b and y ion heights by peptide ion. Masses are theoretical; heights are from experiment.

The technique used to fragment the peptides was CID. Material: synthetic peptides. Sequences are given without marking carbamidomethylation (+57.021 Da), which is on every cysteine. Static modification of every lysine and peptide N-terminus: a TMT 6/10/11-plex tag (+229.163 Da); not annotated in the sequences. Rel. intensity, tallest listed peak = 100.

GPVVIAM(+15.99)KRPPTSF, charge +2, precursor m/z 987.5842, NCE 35
MZ=287.192|INT=5 b1
MZ=384.244|INT=2 b2
MZ=451.219|INT=4 y4
MZ=483.313|INT=48 b3
MZ=531.319|INT=2 y7++
MZ=548.271|INT=62 y5
MZ=582.381|INT=89 b4
MZ=604.837|INT=5 y8++
MZ=635.901|INT=6 b8++
MZ=640.355|INT=5 y9++
MZ=695.465|INT=70 b5
MZ=696.897|INT=26 y10++
MZ=704.373|INT=45 y6
MZ=713.952|INT=54 b9++
MZ=746.431|INT=5 y11++
MZ=762.478|INT=2 b10++
MZ=766.502|INT=41 b6
MZ=795.966|INT=4 y12++
MZ=844.492|INT=40 y13++
MZ=861.529|INT=10 b12++
MZ=905.045|INT=41 b13++
MZ=913.538|INT=100 b7
MZ=1061.630|INT=36 y7
MZ=1208.666|INT=21 y8
MZ=1270.796|INT=19 b8
MZ=1279.703|INT=41 y9
MZ=1392.787|INT=34 y10
MZ=1426.897|INT=26 b9
MZ=1491.855|INT=15 y11
MZ=1590.924|INT=1 y12
MZ=1687.977|INT=11 y13

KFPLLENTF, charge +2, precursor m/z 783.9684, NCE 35
MZ=267.134|INT=1 y2
MZ=472.820|INT=25 b4++
MZ=529.362|INT=30 b5++
MZ=587.428|INT=21 b1
MZ=593.884|INT=42 b6++
MZ=623.304|INT=2 y5
MZ=650.905|INT=100 b7++
MZ=701.429|INT=66 b8++
MZ=734.497|INT=27 b2
MZ=736.388|INT=2 y6
MZ=833.440|INT=9 y7
MZ=944.633|INT=12 b4
MZ=980.509|INT=6 y8
MZ=1057.717|INT=16 b5
MZ=1186.760|INT=13 b6
MZ=1300.803|INT=3 b7

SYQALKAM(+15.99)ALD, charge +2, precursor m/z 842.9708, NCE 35
MZ=575.355|INT=40 b6++
MZ=610.874|INT=40 b7++
MZ=684.391|INT=40 b8++
MZ=719.910|INT=80 b9++
MZ=776.452|INT=100 b10++
MZ=792.445|INT=20 b5

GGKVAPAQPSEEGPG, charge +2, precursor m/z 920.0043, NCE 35
MZ=359.156|INT=1 y4
MZ=575.231|INT=2 y6
MZ=584.366|INT=35 b8++
MZ=632.893|INT=2 b9++
MZ=672.284|INT=32 y7
MZ=676.409|INT=9 b10++
MZ=701.471|INT=6 b3
MZ=740.930|INT=41 b11++
MZ=748.401|INT=6 y13++
MZ=776.912|INT=10 y14++
MZ=800.539|INT=21 b4
MZ=805.451|INT=100 b12++
MZ=833.962|INT=80 b13++
MZ=871.379|INT=49 y9
MZ=882.488|INT=22 b14++
MZ=968.629|INT=18 b6
MZ=1039.666|INT=14 b7
MZ=1167.725|INT=65 b8
MZ=1264.778|INT=2 b9
MZ=1351.810|INT=2 b10
MZ=1480.852|INT=2 b11
MZ=1609.895|INT=2 b12
MZ=1666.917|INT=2 b13

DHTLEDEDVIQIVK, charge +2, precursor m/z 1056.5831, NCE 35
MZ=345.197|INT=34 b1
MZ=376.276|INT=58 y1
MZ=475.344|INT=43 y2
MZ=482.256|INT=13 b2
MZ=535.254|INT=3 b7++
MZ=583.304|INT=18 b3
MZ=588.428|INT=33 y3
MZ=592.767|INT=27 b8++
MZ=642.301|INT=23 b9++
MZ=696.388|INT=31 b4
MZ=698.843|INT=15 b10++
MZ=716.487|INT=32 y4
MZ=762.873|INT=16 b11++
MZ=815.959|INT=1 y12++
MZ=819.415|INT=4 b12++
MZ=825.430|INT=50 b5
MZ=829.571|INT=46 y5
MZ=868.949|INT=4 b13++
MZ=884.488|INT=16 y13++
MZ=928.639|INT=82 y6
MZ=940.457|INT=100 b6
MZ=1043.666|INT=11 y7
MZ=1069.500|INT=12 b7
MZ=1172.709|INT=85 y8
MZ=1184.527|INT=76 b8
MZ=1283.595|INT=34 b9
MZ=1287.736|INT=41 y9
MZ=1396.679|INT=41 b10
MZ=1416.778|INT=27 y10
MZ=1524.738|INT=29 b11
MZ=1529.862|INT=16 y11
MZ=1630.910|INT=12 y12
MZ=1637.822|INT=27 b12
MZ=1736.890|INT=32 b13
MZ=1767.969|INT=29 y13

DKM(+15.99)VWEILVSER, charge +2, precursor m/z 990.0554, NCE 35
MZ=345.197|INT=33 b1
MZ=688.886|INT=33 b7++
MZ=817.961|INT=100 y11++
MZ=903.000|INT=33 b11++
MZ=948.559|INT=100 b4

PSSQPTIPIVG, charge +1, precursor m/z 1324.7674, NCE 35
MZ=385.245|INT=2 y4
MZ=414.255|INT=4 b2
MZ=498.329|INT=1 y5
MZ=501.287|INT=11 b3
MZ=599.376|INT=2 y6
MZ=629.346|INT=62 b4
MZ=726.398|INT=5 b5
MZ=824.488|INT=3 y8
MZ=827.446|INT=46 b6
MZ=911.520|INT=3 y9
MZ=940.530|INT=100 b7
MZ=998.552|INT=2 y10
MZ=1037.583|INT=2 b8
MZ=1150.667|INT=11 b9
MZ=1249.735|INT=5 b10

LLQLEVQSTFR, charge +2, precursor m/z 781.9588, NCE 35
MZ=322.187|INT=2 y2
MZ=343.254|INT=63 b1
MZ=369.201|INT=2 y6++
MZ=423.235|INT=5 y3
MZ=433.722|INT=19 y7++
MZ=456.338|INT=46 b2
MZ=490.264|INT=5 y8++
MZ=510.267|INT=12 y4
MZ=554.293|INT=3 y9++
MZ=584.397|INT=67 b3
MZ=610.835|INT=5 y10++
MZ=638.326|INT=21 y5
MZ=697.481|INT=41 b4
MZ=737.394|INT=100 y6
MZ=826.524|INT=99 b5
MZ=866.437|INT=37 y7
MZ=925.592|INT=46 b6
MZ=979.521|INT=55 y8
MZ=1053.651|INT=30 b7
MZ=1107.579|INT=63 y9
MZ=1140.683|INT=13 b8
MZ=1220.663|INT=89 y10
MZ=1241.730|INT=2 b9
MZ=1388.799|INT=8 b10

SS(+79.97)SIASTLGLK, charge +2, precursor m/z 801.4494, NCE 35
MZ=317.202|INT=9 b1
MZ=376.276|INT=100 y1
MZ=459.795|INT=2 y7++
MZ=484.201|INT=17 b2
MZ=489.360|INT=22 y2
MZ=546.381|INT=55 y3
MZ=571.233|INT=19 b3
MZ=659.465|INT=28 y4
MZ=684.317|INT=39 b4
MZ=755.354|INT=61 b5
MZ=760.513|INT=60 y5
MZ=842.386|INT=3 b6
MZ=847.545|INT=51 y6
MZ=918.582|INT=88 y7
MZ=943.434|INT=3 b7
MZ=1031.666|INT=29 y8
MZ=1056.518|INT=5 b8
MZ=1113.539|INT=14 b9
MZ=1118.698|INT=77 y9
MZ=1226.623|INT=41 b10
MZ=1285.697|INT=7 y10

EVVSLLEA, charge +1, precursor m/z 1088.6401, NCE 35
MZ=359.213|INT=8 b1
MZ=458.281|INT=17 b2
MZ=557.350|INT=30 b3
MZ=644.382|INT=34 b4
MZ=757.466|INT=60 b5
MZ=870.550|INT=93 b6
MZ=999.592|INT=100 b7

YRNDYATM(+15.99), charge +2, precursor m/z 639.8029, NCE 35
MZ=267.101|INT=11 y2
MZ=338.138|INT=4 y3
MZ=389.706|INT=100 b4++
MZ=393.234|INT=3 b1
MZ=443.690|INT=2 y7++
MZ=471.238|INT=12 b5++
MZ=501.201|INT=15 y4
MZ=506.756|INT=22 b6++
MZ=549.335|INT=8 b2
MZ=557.280|INT=51 b7++
MZ=616.228|INT=6 y5
MZ=663.378|INT=3 b3
MZ=778.405|INT=53 b4
MZ=941.468|INT=3 b5
MZ=1012.505|INT=10 b6
MZ=1113.553|INT=6 b7

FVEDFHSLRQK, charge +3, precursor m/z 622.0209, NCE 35
MZ=376.276|INT=5 y1
MZ=377.239|INT=7 b1
MZ=387.263|INT=2 y4++
MZ=430.779|INT=2 y5++
MZ=476.307|INT=3 b2
MZ=499.309|INT=5 y6++
MZ=502.756|INT=3 b6++
MZ=504.334|INT=6 y2
MZ=546.272|INT=4 b7++
MZ=572.843|INT=100 y7++
MZ=602.814|INT=8 b8++
MZ=605.350|INT=7 b3
MZ=630.357|INT=7 y8++
MZ=660.435|INT=2 y3
MZ=680.864|INT=5 b9++
MZ=694.878|INT=3 y9++
MZ=720.377|INT=69 b4
MZ=744.893|INT=15 b10++
MZ=860.552|INT=2 y5
MZ=867.445|INT=6 b5
MZ=1004.504|INT=1 b6

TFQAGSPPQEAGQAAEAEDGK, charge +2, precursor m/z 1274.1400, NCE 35
MZ=376.276|INT=3 y1
MZ=433.297|INT=91 y2
MZ=478.286|INT=7 b2
MZ=548.324|INT=19 y3
MZ=602.804|INT=2 y10++
MZ=606.345|INT=26 b3
MZ=677.367|INT=29 y4
MZ=734.403|INT=24 b5
MZ=748.404|INT=22 y5
MZ=821.435|INT=100 b6
MZ=863.926|INT=13 y15++
MZ=877.446|INT=14 y6
MZ=907.442|INT=3 y16++
MZ=918.488|INT=8 b7
MZ=935.953|INT=5 y17++
MZ=948.484|INT=14 y7
MZ=971.471|INT=3 y18++
MZ=1015.541|INT=3 b8
MZ=1019.521|INT=23 y8
MZ=1035.500|INT=2 y19++
MZ=1143.600|INT=11 b9
MZ=1147.579|INT=7 y9
MZ=1204.601|INT=26 y10
MZ=1343.679|INT=13 b11
MZ=1400.701|INT=9 b12
MZ=1404.680|INT=8 y12
MZ=1528.759|INT=14 b13
MZ=1532.739|INT=4 y13
MZ=1599.797|INT=10 b14
MZ=1629.792|INT=11 y14
MZ=1670.834|INT=9 b15
MZ=1726.844|INT=78 y15
MZ=1799.876|INT=15 b16
MZ=1813.877|INT=6 y16
MZ=1870.898|INT=19 y17
MZ=1941.935|INT=9 y18
MZ=1999.956|INT=16 b18